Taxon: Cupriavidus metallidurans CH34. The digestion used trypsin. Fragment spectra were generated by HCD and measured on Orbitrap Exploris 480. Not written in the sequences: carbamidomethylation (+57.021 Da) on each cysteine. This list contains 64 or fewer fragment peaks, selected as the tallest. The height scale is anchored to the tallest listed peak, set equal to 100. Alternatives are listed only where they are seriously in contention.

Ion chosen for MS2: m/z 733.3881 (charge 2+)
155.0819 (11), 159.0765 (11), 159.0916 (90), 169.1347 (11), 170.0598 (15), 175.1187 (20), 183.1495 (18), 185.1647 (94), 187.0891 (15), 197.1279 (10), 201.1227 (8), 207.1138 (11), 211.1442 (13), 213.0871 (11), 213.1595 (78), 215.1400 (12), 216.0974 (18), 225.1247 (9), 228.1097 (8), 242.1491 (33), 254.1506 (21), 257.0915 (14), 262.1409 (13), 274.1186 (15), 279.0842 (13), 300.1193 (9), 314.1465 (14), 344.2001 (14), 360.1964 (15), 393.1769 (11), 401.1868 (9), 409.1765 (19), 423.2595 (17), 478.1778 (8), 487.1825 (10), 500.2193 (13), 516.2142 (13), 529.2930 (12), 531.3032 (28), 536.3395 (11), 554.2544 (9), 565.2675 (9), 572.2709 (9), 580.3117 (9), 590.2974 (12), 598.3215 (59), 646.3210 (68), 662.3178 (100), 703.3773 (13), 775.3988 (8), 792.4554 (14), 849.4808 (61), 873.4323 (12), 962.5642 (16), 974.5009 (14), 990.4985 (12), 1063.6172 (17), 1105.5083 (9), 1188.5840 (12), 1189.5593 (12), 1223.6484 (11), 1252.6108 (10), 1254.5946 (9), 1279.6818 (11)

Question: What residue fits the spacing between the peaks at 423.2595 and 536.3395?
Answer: The separation is 113.0800, consistent with leucine or isoleucine (L/I) at residue mass 113.0841.

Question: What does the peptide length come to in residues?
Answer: A total of 13 residues.

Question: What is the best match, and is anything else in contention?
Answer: WSETLGGAQIYLK
Est. probability: 0.99

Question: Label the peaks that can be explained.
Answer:
- imm. W, 159.0916
- y8, 849.4808
- y3, 423.2595
- y10, 1063.6172
- y9, 962.5642
- b2, 274.1186
- y7, 792.4554
- int(GGAQ), 314.1465
- b11-18, 1188.5840
- b11-17, 1189.5593
- y12, 1279.6818
- y4, 536.3395
Likely interfering peptide: LVMMTNIPGVM(+15.99)DK (2+, m/z 732.87): b2 213.1595, y2 262.1409, b3 344.2001, y3 409.1765, y5 565.2675, y6 662.3178, y7 775.3988